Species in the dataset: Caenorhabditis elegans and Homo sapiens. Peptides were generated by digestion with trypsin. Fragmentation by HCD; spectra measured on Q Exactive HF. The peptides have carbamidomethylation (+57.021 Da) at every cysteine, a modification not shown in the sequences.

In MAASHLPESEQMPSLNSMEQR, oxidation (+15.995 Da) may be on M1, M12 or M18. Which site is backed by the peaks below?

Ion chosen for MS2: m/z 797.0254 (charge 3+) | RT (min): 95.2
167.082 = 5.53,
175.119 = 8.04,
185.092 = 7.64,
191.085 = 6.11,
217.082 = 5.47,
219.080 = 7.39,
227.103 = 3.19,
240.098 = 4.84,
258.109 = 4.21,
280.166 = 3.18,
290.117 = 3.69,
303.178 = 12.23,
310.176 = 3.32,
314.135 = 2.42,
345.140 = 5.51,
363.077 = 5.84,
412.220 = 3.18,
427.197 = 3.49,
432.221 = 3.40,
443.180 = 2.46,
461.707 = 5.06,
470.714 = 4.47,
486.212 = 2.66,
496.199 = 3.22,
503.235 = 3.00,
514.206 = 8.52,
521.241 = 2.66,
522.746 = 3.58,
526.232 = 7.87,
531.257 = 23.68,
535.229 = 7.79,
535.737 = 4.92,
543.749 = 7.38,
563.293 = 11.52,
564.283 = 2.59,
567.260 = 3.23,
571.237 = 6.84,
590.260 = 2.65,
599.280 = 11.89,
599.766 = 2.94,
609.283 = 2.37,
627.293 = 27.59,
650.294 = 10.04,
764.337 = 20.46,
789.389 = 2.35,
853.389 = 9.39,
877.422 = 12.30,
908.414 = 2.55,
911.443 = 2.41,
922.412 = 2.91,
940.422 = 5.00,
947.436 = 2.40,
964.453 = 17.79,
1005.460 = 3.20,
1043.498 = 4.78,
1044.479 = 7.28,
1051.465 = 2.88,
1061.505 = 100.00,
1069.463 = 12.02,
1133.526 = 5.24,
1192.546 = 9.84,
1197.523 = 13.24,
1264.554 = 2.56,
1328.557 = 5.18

Result: site M1, M[Oxidation]AASHLPESEQMPSLNSMEQR. Judged by b6+ at 627.293, b10+ at 1069.463 and b11+ at 1197.523, the fit is to M1 and not to M12. Placement on M1 fits y9++ at 531.257, b6+ at 627.293 and y9+ at 1061.505; placement on M18 does not.

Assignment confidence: 99%
Fragment annotation:
  175.119 y1+
  303.178 y2+
  432.221 y3+
  650.294 y5+
  764.337 y6+
  877.422 y7+
  964.453 y8+
  1061.505 y9+
  531.257 y9++
  1192.546 y10+
  219.080 b2+
  290.117 b3+
  514.206 b5+
  627.293 b6+
  853.389 b8+
  427.197 b8++
  940.422 b9+
  470.714 b9++
  1069.463 b10+
  1197.523 b11+
  1328.557 b12+
  1043.498 y9-H2O+
  1044.479 y9-NH3+
  522.746 y9-NH3++
  496.199 b5-H2O+
  563.293 b6-CH4SO+
  609.283 b6-H2O+
  789.389 b8-CH4SO+
  922.412 b9-H2O+
  461.707 b9-H2O++
  1005.460 b10-CH4SO+
  526.232 b10-H2O++
  1133.526 b11-CH4SO+
  590.260 b11-H2O++
  191.085 a2+
  486.212 a5+
  167.082 PS-H2O internal
  185.092 PS internal
  217.082 ES internal
  227.103 PE internal
  240.098 EQ-H2O internal
  258.109 EQ internal
  314.135 PES internal
  345.140 SEQ internal
  412.220 PSLN internal
  443.180 PESE internal
  571.237 PESEQ internal